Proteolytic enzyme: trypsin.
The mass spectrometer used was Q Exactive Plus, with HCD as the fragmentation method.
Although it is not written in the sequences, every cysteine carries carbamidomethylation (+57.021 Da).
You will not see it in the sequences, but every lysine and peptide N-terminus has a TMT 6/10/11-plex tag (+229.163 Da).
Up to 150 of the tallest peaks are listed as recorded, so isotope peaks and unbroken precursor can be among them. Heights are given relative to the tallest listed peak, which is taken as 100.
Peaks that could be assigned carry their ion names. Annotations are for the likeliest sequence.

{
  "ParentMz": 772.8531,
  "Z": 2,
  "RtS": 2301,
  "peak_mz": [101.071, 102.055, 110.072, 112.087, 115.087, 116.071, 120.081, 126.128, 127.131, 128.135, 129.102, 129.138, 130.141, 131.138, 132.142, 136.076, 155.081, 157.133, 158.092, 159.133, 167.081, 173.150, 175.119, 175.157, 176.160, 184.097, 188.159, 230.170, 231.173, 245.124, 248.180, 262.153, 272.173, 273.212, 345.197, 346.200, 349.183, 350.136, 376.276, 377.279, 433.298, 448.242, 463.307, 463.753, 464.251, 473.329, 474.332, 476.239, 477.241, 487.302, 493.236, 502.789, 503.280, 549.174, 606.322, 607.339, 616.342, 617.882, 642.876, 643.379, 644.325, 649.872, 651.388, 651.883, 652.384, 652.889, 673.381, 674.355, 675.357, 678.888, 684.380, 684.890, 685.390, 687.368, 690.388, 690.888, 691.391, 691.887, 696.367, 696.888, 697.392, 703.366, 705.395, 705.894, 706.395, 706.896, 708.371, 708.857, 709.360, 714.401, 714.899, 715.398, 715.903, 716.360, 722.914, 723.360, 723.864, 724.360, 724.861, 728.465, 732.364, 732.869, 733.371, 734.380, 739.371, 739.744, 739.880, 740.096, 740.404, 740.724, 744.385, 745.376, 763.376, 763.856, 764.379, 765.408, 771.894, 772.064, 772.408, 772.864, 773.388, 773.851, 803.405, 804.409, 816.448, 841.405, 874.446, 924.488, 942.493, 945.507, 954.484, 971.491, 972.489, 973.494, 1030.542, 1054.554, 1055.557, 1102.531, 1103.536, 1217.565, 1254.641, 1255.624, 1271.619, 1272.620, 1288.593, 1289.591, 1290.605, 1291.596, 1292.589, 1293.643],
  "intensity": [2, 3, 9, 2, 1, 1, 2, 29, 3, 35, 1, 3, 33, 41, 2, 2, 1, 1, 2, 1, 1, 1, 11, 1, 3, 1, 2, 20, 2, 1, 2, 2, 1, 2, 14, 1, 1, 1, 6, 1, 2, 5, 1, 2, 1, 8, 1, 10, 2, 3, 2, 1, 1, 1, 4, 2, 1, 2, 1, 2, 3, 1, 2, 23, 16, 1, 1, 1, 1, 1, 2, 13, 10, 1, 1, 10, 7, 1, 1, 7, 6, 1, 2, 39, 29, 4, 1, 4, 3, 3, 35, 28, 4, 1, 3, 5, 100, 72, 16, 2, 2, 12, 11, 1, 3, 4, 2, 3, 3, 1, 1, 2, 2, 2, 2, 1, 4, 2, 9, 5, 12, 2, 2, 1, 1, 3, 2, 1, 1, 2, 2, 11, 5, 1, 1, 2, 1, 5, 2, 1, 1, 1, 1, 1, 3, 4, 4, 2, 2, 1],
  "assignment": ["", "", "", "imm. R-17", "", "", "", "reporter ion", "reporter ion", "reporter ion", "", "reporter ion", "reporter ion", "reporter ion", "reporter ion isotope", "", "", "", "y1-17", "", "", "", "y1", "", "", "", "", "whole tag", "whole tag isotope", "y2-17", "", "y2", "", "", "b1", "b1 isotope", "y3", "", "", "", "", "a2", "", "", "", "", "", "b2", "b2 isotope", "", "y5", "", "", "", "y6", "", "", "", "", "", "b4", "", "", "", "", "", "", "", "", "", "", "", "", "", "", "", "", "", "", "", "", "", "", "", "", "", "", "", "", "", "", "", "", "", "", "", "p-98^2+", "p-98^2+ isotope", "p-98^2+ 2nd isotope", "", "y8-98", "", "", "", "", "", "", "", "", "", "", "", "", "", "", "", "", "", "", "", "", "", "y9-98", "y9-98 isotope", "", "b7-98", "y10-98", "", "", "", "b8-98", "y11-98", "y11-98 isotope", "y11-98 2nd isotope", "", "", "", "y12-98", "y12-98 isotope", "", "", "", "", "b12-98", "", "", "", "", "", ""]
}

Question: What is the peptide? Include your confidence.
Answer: DMPAAGS(+79.97)LGSSSR
Match confidence: 99%

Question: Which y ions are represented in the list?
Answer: y1, y2, y3, y5 and y6.

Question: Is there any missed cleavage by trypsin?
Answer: There are none.

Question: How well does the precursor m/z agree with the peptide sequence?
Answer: Since the calculated m/z is 772.8525, the error works out to +0.8 ppm.

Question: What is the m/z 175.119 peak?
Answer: Identity of m/z 175.119: y1 - the last residue (R), charge 1+.